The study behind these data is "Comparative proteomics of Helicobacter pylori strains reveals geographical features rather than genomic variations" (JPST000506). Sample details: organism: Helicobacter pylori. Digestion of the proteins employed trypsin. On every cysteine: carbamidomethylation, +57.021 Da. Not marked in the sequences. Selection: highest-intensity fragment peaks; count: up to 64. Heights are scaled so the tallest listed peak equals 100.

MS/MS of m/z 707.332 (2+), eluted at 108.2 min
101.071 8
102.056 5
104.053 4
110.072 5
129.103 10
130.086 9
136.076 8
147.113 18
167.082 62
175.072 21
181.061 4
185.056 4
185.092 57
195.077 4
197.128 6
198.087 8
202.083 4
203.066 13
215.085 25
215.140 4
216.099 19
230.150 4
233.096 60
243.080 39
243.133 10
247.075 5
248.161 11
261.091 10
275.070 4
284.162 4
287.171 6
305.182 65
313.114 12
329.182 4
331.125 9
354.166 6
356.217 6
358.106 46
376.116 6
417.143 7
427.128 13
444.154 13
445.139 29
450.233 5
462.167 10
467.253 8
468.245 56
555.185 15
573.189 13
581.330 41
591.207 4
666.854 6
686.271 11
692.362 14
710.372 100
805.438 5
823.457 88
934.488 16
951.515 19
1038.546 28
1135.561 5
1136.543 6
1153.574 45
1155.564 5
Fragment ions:
m/z 101.071: Q immonium
m/z 102.056: a1
m/z 104.053: M immonium
m/z 129.103: y1-H2O
m/z 130.086: y1-NH3
m/z 136.076: Y immonium
m/z 147.113: y1
m/z 175.072: int. DS-CO
m/z 185.056: int. DS-H2O
m/z 198.087: int. SQ-H2O
m/z 203.066: int. DS
m/z 215.140: int. IE-CO
m/z 216.099: int. SQ
m/z 230.150: y2-H2O
m/z 233.096: a2
m/z 243.080: b2-H2O
m/z 243.133: int. IE
m/z 247.075: int. MD
m/z 248.161: y2
m/z 261.091: b2
m/z 287.171: y3-H2O
m/z 305.182: y3
m/z 313.114: int. DSQ-H2O
m/z 329.182: int. SQI
m/z 331.125: int. DSQ
m/z 356.217: int. IEL
m/z 358.106: b3-H2O
m/z 376.116: b3
m/z 445.139: b4-H2O
m/z 450.233: y4-H2O
m/z 462.167: int. MDSQ
m/z 467.253: y8-H2O^2
m/z 468.245: y4
m/z 581.330: y5
m/z 591.207: b5
m/z 692.362: y6-H2O
m/z 710.372: y6
m/z 823.457: y7
m/z 934.488: y8-NH3
m/z 951.515: y8
m/z 1038.546: y9
m/z 1135.561: y10-H2O
m/z 1136.543: y10-NH3
m/z 1153.574: y10
Suggested sequence: EMDSQIELYGTK
P(correct): 99%
Modifications: none; Molecular formula: C60H96N14O23S; Theoretical neutral mass: 1412.6493 Da; Cleavages seen: 10 of 11; Neutral mass: 1412.649 Da